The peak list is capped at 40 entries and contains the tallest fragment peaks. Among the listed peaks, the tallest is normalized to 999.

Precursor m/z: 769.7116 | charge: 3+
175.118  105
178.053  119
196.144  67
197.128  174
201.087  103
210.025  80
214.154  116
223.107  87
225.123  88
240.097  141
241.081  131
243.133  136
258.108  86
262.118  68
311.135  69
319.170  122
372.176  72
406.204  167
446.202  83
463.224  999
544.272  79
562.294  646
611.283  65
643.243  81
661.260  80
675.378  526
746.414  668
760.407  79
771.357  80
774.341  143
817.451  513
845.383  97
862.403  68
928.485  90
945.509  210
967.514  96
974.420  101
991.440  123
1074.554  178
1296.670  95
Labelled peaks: 175.118: y1, 201.087: internal AE, 223.107: a2, 225.123: internal EL-H2O, 240.097: internal EQ-H2O, 243.133: internal EL, 258.108: internal EQ, 319.170: y3, 372.176: internal ELE, 406.204: y4, 446.202: y5-NH3, 463.224: y5, 562.294: y6, 661.260: b7-NH3, 675.378: y7, 746.414: y8, 774.341: b8-NH3, 817.451: y9, 845.383: b9-NH3, 862.403: b9, 928.485: y10-NH3, 945.509: y10, 974.420: b10-NH3, 991.440: b10, 1074.554: y11
Top hit: YSNNGAALAELEEQAALVGSGSR [99%]
Elemental formula: C96H155N29O37; Monoisotopic mass: 2306.1139 Da; Mass error: -0.4 ppm; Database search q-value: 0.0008; Organism: Mus musculus; Residues the ladder does not order: Y1-A9, L11-E12, G21-S22

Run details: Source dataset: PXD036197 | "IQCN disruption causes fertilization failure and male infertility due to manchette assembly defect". Taxon: Mus musculus. The sample: strain: C57BL/6J; material: testis; time: 8 weeks of age; extract: calmodulin immunoprecipitation eluate. The proteins had been digested by trypsin. Mass spectrometer: Q Exactive HF. Processing: isotope clusters collapsed and converted to charge 1; other peaks left as measured.